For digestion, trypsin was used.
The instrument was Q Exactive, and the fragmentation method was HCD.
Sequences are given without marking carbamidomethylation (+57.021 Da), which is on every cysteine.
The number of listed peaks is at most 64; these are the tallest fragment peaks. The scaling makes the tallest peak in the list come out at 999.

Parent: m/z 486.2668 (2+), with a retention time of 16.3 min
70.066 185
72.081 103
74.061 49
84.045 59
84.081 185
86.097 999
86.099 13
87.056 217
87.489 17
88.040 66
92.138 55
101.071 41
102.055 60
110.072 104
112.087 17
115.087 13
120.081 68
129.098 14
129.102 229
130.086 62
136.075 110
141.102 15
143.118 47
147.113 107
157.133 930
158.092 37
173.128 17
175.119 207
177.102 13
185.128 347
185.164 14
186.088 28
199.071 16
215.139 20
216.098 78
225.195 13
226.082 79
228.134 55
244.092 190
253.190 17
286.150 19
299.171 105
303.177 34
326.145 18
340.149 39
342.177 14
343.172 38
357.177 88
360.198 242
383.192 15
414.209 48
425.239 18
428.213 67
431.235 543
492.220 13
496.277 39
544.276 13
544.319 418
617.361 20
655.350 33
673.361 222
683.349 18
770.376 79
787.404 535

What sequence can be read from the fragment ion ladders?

Since the precursor at m/z 486.2668 has charge 2+, its neutral mass is 970.519 Da.

y series, read from the C-terminus, beginning at water plus a proton (19.018):
y1 175.119: +156.101 = R
y2 303.177: +128.058 = Q
y3 360.198: +57.021 = G
y4 431.235: +71.037 = A
y5 544.319: +113.084 = L/I
y6 673.361: +129.042 = E
y7 787.404: +114.043 = N
MH+ - last y ion: 184.12 = a mass that would fit A + L/I

Stepping through the b ions from the N-terminus, beginning from a proton (1.007):
b2 185.128: +184.121 = a mass that would fit A + L/I
b3 299.171: +114.043 = N
b4 428.213: +129.042 = E

What the steps support is (184.121 Da)NELAGQR; they leave the rest open. Each L may be isoleucine.

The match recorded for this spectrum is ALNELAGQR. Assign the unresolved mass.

- AL: calculated 184.121, observed 184.121
The peptide's calculated mass is 970.520 Da.

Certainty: secure
Peak assignments:
immonium E-H2O: 84.045
immonium L/I: 86.097
immonium N: 87.056
immonium Q: 101.071
immonium E: 102.055
immonium R-NH3: 112.087
a2: 157.133
y1-NH3: 158.092
y1: 175.119
b2: 185.128
int(GQ): 186.088
int(NE-CO): 216.098
int(NE-H2O): 226.082
int(LN): 228.134
int(NE): 244.092
y2-NH3: 286.150
b3: 299.171
y2: 303.177
y3-NH3: 343.172
int(LNE): 357.177
y3: 360.198
y4-NH3: 414.209
b4: 428.213
y4: 431.235
y5: 544.319
y6-H2O: 655.350
y6: 673.361
y7-NH3: 770.376
y7: 787.404